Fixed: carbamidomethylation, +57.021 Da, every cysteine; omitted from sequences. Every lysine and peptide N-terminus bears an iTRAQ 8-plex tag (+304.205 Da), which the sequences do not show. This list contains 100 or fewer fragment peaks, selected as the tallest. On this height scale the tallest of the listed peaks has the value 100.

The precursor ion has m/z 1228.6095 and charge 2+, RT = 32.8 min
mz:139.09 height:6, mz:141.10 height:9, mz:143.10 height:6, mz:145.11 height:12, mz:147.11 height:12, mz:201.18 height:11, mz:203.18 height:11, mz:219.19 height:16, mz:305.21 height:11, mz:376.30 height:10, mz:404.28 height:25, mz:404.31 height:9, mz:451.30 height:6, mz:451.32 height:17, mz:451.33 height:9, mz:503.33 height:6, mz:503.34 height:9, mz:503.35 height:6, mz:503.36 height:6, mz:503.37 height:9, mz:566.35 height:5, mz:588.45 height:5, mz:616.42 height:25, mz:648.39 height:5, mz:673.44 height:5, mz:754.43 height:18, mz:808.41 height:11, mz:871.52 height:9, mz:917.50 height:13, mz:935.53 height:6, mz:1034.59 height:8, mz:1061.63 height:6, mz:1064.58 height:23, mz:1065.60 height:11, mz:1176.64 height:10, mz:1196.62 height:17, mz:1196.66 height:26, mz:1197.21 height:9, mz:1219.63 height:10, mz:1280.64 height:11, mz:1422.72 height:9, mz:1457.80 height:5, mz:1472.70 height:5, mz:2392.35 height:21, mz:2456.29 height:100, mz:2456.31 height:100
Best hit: VVIGM[+15.9949]DVAASEFYTSDK
Chance of being right: 0.99
Formula: C95[13C]14H174N24[15N]2O35S
Monoisotopic mass: 2455.2766 Da
Bonds covered: 9 of 16
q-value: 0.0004
Precursor neutral mass: 2455.204 Da
Peak annotations: {"parent": 2456.29, "b1": 404.28, "y4": 754.43, "y1": 451.32, "y5": 917.50, "y8": 1280.64, "b9": 1176.64, "parent-H2O²⁺": 1219.63, "b6-CH4SO": 871.52, "y10": 1422.72, "b7": 1034.59, "b2": 503.35, "b6": 935.53, "y2": 566.35}

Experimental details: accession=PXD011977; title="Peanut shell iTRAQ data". The specimen is from Arachis hypogaea. Conditions of this sample: run type: fraction series; material: shell; extract: high-pH reversed-phase peptide fraction; itraq channels: mixed treatment conditions. The peptides result from digestion with trypsin. Instrument = TripleTOF 5600.